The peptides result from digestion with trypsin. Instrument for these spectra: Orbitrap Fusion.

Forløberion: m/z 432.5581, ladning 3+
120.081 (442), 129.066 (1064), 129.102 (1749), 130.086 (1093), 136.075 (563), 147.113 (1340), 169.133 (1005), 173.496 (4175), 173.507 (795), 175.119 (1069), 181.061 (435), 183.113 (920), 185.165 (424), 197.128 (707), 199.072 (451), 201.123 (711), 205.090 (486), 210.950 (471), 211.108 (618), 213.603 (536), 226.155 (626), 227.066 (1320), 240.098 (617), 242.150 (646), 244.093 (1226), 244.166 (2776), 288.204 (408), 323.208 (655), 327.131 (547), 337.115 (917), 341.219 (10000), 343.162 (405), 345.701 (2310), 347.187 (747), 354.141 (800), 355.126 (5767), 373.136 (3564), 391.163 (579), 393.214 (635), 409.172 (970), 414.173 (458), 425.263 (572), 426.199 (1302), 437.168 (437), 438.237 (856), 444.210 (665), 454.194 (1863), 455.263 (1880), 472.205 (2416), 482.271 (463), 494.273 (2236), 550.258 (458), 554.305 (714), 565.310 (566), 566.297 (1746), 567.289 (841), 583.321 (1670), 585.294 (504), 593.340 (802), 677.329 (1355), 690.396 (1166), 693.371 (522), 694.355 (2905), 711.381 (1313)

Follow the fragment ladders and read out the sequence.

The neutral mass is 1294.652 Da for the 3+ precursor at m/z 432.5581.

The y ions, taken from the C-terminus, build up from water plus a proton (19.018):
y1 147.113: +128.095 = K
y2 244.166: +97.053 = P
y3 341.219: +97.053 = P
y4 455.263: +114.044 = N
y5 583.321: +128.058 = Q
y6 711.381: +128.060 = Q
Gap from the last y ion to MH+: 584.28 = a gap of unknown composition

With a proton (1.007) as the starting point, the b ladder from the N-terminus reads:
b(n) 373.136: +372.129 = a gap of unknown composition
b(n) 472.205: +99.069 = V
b(n) 585.294: +113.089 = L/I

Partial sequence: [372.129 Da]VLQQNPPK. Mass does not tell L from I, so L stands for either.

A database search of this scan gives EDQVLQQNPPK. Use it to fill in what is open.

372.129: EDQ, 372.128 by calculation
Peptide mass: 1294.652 Da (calculated).

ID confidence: secure
Matched peaks: 147.113 y1; 244.166 y2; 341.219 y3; 455.263 y4; 583.321 y5; 711.381 y6; 373.136 b3; 472.205 b4; 585.294 b5; 129.102 y1-H2O; 130.086 y1-NH3; 226.155 y2-H2O; 323.208 y3-H2O; 438.237 y4-NH3; 566.297 y5-NH3; 694.355 y6-NH3; 227.066 b2-H2O; 355.126 b3-H2O; 454.194 b4-H2O; 444.210 a4; 242.150 internal LQ; 244.093 internal DQ; 343.162 internal DQV